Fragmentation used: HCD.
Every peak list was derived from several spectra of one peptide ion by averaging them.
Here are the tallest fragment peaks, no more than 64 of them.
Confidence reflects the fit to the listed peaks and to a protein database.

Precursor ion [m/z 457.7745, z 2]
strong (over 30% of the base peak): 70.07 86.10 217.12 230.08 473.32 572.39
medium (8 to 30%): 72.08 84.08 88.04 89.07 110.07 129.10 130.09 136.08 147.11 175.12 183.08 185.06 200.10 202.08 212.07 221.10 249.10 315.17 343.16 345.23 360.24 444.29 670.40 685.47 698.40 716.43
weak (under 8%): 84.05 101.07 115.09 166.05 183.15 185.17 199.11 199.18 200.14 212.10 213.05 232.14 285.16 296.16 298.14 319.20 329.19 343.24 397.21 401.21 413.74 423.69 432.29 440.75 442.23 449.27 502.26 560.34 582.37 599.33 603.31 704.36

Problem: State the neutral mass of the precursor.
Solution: Multiplying (m/z − 1.00728) by 2 gives a neutral mass of 913.534 Da.

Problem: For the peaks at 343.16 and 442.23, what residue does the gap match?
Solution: gap=99.07; residue=valine (V); residue mass=99.07

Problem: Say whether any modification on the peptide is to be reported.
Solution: No modification to report.

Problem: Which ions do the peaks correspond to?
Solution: 147.11 y1 +K; 360.24 y3 +GR; 473.32 y4 +L; 572.39 y5 +V; 685.47 y6 +I; 343.24 y6++; 230.08 b2 +DN; 343.16 b3 +I; 442.23 b4 +V; 129.10 y1-H2O; 130.09 y1-NH3; 212.07 b2-H2O; 213.05 b2-NH3; 88.04 a1; 202.08 a2; 315.17 a3; 449.27 parent-NH3++; 72.08 V immonium; 84.08 K-NH3 immonium; 86.10 L/I immonium

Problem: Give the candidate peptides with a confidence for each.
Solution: DNIVLGRK (confidence 99%)

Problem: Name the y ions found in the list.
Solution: y1, y3, y4, y5 and y6.

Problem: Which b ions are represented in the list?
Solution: b2, b3 and b4.

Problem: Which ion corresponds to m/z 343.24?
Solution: That peak, m/z 343.24, is y6++: the last 6 residues (IVLGRK), charge 2+.